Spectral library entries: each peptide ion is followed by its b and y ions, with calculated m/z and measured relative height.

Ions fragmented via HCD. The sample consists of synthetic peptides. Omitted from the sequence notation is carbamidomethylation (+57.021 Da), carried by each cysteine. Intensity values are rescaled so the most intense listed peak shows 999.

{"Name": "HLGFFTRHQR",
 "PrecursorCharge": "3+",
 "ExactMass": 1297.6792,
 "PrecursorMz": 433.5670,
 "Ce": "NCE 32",
 "peak_mz": [175.119, 251.150, 303.178, 308.172, 349.196, 422.730, 440.236, 455.240, 496.265, 498.762, 524.775, 581.317, 859.457],
 "y": [330, 300, 70, 20, 30, 20, 110, 20, 50, 20, 999, 939, 20],
 "label": ["y1", "b2", "y2", "b3", "y5²⁺", "y6²⁺", "y3", "b4", "y7²⁺", "b8²⁺", "y8²⁺", "y9²⁺", "b7"]}

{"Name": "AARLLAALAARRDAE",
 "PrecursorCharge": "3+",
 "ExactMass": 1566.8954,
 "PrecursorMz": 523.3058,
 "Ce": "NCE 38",
 "peak_mz": [143.081, 148.060, 298.698, 299.183, 412.267, 490.226, 522.283, 525.351, 578.825, 596.388, 635.367, 667.425, 780.509],
 "y": [166, 111, 55, 111, 166, 55, 278, 166, 444, 500, 611, 999, 166],
 "label": ["b2", "y1", "b6²⁺", "b3", "b4", "y4", "y10²⁺", "b5", "y11²⁺", "b6", "y12²⁺", "b7", "b8"]}

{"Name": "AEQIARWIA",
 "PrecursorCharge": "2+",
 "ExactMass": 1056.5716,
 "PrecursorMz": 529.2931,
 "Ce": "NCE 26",
 "peak_mz": [201.087, 203.139, 329.146, 335.188, 389.218, 428.227, 429.253, 442.230, 484.769, 493.775, 513.267, 545.319, 616.357, 669.368, 729.441, 855.447, 857.499, 968.531, 986.542],
 "y": [619, 150, 689, 140, 30, 250, 140, 120, 90, 20, 30, 220, 999, 480, 889, 949, 779, 90, 10],
 "label": ["b2", "y2", "b3", "b6²⁺", "y3", "b7²⁺", "y7²⁺", "b4", "b8²⁺", "y8²⁺", "b5", "y4", "y5", "b6", "y6", "b7", "y7", "b8", "y8"]}

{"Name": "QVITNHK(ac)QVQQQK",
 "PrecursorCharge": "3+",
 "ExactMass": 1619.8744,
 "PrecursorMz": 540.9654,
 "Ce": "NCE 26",
 "peak_mz": [147.113, 228.134, 275.171, 403.230, 432.240, 464.764, 531.289, 533.294, 590.315, 630.357, 640.839, 693.368, 697.381, 737.892, 746.915, 758.416, 863.473, 928.521],
 "y": [40, 110, 30, 40, 30, 40, 120, 150, 280, 100, 999, 10, 869, 20, 80, 120, 10, 60],
 "label": ["y1", "b2", "y2", "y3", "b7²⁺", "y7²⁺", "y4", "y8²⁺", "y9²⁺", "y5", "y10²⁺", "b6", "y11²⁺", "b12²⁺", "y12²⁺", "y6", "b7", "y7"]}

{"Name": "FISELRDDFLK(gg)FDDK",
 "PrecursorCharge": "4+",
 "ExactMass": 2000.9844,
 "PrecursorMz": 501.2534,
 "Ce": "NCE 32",
 "peak_mz": [147.113, 189.087, 261.160, 262.140, 262.621, 348.192, 377.167, 383.690, 440.232, 488.740, 513.766, 524.235, 562.275, 580.958, 581.285, 618.817, 706.844, 763.386, 766.373, 827.907, 861.446, 870.933, 871.423, 879.457, 976.473, 1026.526, 1123.542, 1236.626],
 "y": [230, 130, 260, 829, 30, 30, 350, 70, 50, 60, 30, 999, 210, 20, 130, 10, 50, 230, 649, 110, 20, 30, 330, 90, 529, 20, 120, 20],
 "label": ["y1", "y3²⁺", "b2", "y2", "y4²⁺", "b3", "y3", "y5²⁺", "y6²⁺", "b8²⁺", "y7²⁺", "y4", "b9²⁺", "b13³⁺", "y13³⁺", "b10²⁺", "y10²⁺", "y11²⁺", "y5", "y12²⁺", "b7", "b13²⁺", "y13²⁺", "y6", "b8", "y7", "b9", "b10"]}

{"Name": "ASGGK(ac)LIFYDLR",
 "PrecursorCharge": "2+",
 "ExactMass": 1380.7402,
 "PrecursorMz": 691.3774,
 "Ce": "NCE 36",
 "peak_mz": [159.076, 175.119, 273.119, 288.203, 403.230, 443.225, 556.309, 566.293, 713.362, 826.446, 939.530, 1109.635, 1166.657, 1223.678],
 "y": [40, 150, 30, 999, 100, 90, 60, 140, 619, 739, 669, 60, 50, 90],
 "label": ["b2", "y1", "b4", "y2", "y3", "b5", "b6", "y4", "y5", "y6", "y7", "y8", "y9", "y10"]}

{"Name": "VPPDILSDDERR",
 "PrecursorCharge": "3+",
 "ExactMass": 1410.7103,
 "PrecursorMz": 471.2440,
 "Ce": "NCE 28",
 "peak_mz": [175.119, 197.128, 230.635, 288.148, 331.220, 445.720, 460.263, 502.262, 559.775, 575.290, 608.302, 656.828],
 "y": [20, 70, 70, 30, 10, 10, 10, 100, 40, 10, 999, 130],
 "label": ["y1", "b2", "y3²⁺", "y4²⁺", "y2", "y7²⁺", "y3", "y8²⁺", "y9²⁺", "y4", "y10²⁺", "y11²⁺"]}

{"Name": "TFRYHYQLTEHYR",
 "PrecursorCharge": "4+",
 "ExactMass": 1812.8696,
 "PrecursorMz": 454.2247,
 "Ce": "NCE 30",
 "peak_mz": [175.119, 238.124, 302.646, 338.182, 353.177, 370.517, 405.224, 409.711, 434.709, 473.741, 475.241, 492.905, 498.738, 522.592, 555.280, 568.288, 571.615, 604.284, 605.804, 623.802, 670.325, 705.347, 818.416, 868.410, 946.474],
 "y": [589, 579, 110, 919, 509, 60, 180, 260, 230, 120, 679, 60, 779, 210, 460, 150, 190, 480, 120, 90, 140, 999, 460, 110, 80],
 "label": ["y1", "y3²⁺", "y4²⁺", "y2", "b5²⁺", "y8³⁺", "b3", "y6²⁺", "b6²⁺", "y7²⁺", "y3", "b11³⁺", "b7²⁺", "y11³⁺", "b8²⁺", "b4", "y12³⁺", "y4", "b9²⁺", "y9²⁺", "b10²⁺", "b5", "y6", "b6", "y7"]}